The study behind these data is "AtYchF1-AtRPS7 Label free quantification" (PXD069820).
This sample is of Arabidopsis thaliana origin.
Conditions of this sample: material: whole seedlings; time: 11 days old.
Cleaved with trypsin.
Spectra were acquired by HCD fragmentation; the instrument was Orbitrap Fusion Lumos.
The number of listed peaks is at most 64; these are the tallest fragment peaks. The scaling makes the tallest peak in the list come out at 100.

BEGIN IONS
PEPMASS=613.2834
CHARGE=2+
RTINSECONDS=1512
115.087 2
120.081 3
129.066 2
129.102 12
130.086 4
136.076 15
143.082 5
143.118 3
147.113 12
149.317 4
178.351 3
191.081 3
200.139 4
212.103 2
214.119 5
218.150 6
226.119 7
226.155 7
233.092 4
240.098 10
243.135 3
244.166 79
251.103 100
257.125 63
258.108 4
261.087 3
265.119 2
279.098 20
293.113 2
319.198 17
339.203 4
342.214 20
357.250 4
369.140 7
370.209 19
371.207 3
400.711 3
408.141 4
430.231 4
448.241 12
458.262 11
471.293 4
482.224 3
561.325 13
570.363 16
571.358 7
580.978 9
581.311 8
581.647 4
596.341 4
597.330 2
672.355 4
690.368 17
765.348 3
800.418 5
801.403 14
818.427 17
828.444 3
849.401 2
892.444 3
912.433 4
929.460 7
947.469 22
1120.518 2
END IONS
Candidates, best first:
1) DYEQELETAK: 0.99
Calculated mass: 1224.5510 Da | Mass error: +1.0 ppm
Interpreted peaks: 251.103 [a2], 947.469 [y8], 279.098 [b2], 690.368 [y6], 818.427 [y7], 319.198 [y3], 136.076 [Y immonium], 801.403 [y7-NH3], 561.325 [y5], 147.113 [y1], 448.241 [y4], 129.102 [y1-H2O], 240.098 [int. EQ-H2O], 929.460 [y8-H2O], 218.150 [y2], 800.418 [y7-H2O], 430.231 [y4-H2O], 672.355 [y6-H2O], 408.141 [b3], 130.086 [y1-NH3], 258.108 [int. EQ], 200.139 [y2-H2O], 261.087 [b2-H2O], 243.135 [int. EL], 400.711 [y7-H2O++], 293.113 [int. YE], 265.119 [int. YE-CO]